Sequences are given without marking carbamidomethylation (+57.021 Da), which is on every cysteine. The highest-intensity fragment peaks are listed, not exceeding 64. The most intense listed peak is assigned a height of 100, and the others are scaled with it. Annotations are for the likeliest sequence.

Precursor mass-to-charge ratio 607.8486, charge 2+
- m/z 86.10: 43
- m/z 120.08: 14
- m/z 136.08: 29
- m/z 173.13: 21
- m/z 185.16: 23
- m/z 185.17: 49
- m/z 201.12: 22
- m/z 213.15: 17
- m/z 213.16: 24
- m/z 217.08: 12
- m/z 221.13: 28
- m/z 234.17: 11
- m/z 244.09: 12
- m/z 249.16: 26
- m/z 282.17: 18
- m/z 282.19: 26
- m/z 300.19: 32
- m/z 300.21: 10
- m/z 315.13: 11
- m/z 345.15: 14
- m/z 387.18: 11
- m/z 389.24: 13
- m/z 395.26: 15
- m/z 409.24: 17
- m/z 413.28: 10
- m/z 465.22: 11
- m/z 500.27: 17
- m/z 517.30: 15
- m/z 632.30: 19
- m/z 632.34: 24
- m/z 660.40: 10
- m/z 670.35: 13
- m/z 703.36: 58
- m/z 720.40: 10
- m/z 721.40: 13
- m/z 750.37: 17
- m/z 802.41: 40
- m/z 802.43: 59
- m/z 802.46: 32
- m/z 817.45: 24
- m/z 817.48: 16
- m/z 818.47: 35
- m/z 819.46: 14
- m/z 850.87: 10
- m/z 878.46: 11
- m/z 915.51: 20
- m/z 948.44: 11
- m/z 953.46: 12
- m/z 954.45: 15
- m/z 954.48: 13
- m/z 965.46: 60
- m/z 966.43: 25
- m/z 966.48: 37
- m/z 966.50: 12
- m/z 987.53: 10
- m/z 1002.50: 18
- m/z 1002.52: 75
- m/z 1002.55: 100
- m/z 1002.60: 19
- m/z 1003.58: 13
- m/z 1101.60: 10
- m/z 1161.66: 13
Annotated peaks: 86.10 imm(L/I), 185.17 a2, 213.16 b2, 300.19 b3, 315.13 internal ADQ, 389.24 y3, 395.26 b4-H2O, 413.28 b4, 500.27 y4-NH3, 517.30 y4, 703.36 y6, 802.43 y7, 915.51 y8, 1002.55 y9, 1101.60 y10
Hits:
- LVSIVADQLEK: confident
Chemical formula: C54H95N13O18 | Precursor error: -7.5 ppm | Intensity explained: 33% | Organism: Homo sapiens | Measured neutral mass: 1213.683 Da | Order not fixed by the main ion series: A6-D7, L9-K11

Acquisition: Source organism: Homo sapiens. Sample details: material: induced pluripotent stem cells; strain: 32R1-P32. Proteins were cut into peptides with trypsin. The mass spectrometer used for acquisition was TripleTOF 5600.